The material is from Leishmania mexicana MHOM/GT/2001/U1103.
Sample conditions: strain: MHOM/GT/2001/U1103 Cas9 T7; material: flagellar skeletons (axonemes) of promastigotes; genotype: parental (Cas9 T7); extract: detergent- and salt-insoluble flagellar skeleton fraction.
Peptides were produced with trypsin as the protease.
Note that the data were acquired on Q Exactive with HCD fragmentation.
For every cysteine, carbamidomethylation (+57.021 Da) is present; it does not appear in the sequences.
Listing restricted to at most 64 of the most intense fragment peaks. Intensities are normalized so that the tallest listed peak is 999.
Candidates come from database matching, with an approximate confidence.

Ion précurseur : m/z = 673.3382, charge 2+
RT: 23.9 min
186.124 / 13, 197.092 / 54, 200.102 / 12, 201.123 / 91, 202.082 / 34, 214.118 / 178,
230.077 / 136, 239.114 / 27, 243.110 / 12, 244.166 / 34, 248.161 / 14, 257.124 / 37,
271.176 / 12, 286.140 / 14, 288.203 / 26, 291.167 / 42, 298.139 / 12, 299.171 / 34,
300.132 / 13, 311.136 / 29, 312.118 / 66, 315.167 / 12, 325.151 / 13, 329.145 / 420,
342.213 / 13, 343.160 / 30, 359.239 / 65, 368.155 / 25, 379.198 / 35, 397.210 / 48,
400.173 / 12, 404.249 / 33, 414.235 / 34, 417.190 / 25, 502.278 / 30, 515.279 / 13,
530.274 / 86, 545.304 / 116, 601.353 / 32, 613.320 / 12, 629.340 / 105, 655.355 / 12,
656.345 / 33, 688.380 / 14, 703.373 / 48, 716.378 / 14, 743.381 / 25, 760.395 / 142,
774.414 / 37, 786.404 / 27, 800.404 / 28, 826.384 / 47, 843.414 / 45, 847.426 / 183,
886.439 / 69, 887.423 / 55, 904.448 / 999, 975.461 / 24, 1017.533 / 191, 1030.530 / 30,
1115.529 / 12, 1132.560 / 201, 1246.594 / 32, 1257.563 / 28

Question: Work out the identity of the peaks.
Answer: 288.203: y2 +IR | 359.239: y3 +A | 545.304: y5 +GE | 760.395: y7 +SQ | 847.426: y8 +S | 904.448: y9 +G | 1017.533: y10 +I | 1132.560: y11 +D | 1246.594: y12 +N | 214.118: b2 +VN | 329.145: b3 +D | 271.176: y2-17 | 342.213: y3-17 | 655.355: y6-18 | 886.439: y9-18 | 887.423: y9-17 | 1115.529: y11-17 | 197.092: b2-17 | 311.136: b3-18 | 312.118: b3-17 | 186.124: a2 | 202.082: int ND-28 | 230.077: int ND | 286.140: int DIG | 343.160: int NDI

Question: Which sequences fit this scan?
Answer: VNDIGSSQGEAIR [confident]

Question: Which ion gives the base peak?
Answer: That's y9 at m/z 904.448, in other words the last 9 residues (GSSQGEAIR), charge 1+.